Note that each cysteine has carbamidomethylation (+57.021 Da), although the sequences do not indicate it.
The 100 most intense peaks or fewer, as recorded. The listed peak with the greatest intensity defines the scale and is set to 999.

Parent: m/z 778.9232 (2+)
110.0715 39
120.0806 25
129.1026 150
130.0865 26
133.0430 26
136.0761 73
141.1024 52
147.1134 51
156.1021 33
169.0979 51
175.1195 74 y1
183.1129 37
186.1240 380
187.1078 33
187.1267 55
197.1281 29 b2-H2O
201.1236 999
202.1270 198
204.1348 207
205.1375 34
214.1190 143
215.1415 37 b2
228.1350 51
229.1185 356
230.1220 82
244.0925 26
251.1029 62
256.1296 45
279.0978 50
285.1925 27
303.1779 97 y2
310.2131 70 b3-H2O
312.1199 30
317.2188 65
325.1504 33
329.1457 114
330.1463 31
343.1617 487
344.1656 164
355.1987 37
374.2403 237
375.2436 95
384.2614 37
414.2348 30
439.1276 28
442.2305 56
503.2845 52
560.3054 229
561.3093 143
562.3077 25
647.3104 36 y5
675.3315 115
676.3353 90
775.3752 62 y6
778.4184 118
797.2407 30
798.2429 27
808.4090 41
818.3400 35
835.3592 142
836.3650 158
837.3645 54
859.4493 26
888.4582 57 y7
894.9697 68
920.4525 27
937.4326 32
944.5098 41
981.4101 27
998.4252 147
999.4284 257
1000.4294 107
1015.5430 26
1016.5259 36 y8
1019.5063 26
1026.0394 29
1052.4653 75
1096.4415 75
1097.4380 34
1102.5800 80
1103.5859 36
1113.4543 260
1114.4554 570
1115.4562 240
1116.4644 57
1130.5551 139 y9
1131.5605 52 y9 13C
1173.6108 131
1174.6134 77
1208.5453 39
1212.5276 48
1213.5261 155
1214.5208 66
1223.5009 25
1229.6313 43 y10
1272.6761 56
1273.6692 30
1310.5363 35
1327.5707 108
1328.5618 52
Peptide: LTLVNQLQQTDQR (0.90)
Modified residues: none
Molecular formula: C65H113N21O23
Calculated monoisotopic mass: 1555.8318 Da
Explained intensity: 7%
From protein: Polar flagellar FlgN (VC_2205, Q9KQ02)
Residues: 47-59
Protein's organism: Vibrio cholerae
Precursor neutral mass: 1555.832 Da
Looks chimeric with: DINVDYCDGEGLGK, 2+, precursor 777.84. Ions: y1 147.11, y2 204.13, b2 229.12, y3 317.22, b3 343.16, y4 374.24, b4 442.23, y5 503.28, y6 560.31, y7 675.33, y8 835.36, y9 998.43, y10 1113.45, y11 1212.53

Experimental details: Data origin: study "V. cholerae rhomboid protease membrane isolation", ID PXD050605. Species sampled: Vibrio cholerae O1 biovar El Tor str. N16961. Proteolysis: trypsin. The data come from Orbitrap Fusion Lumos.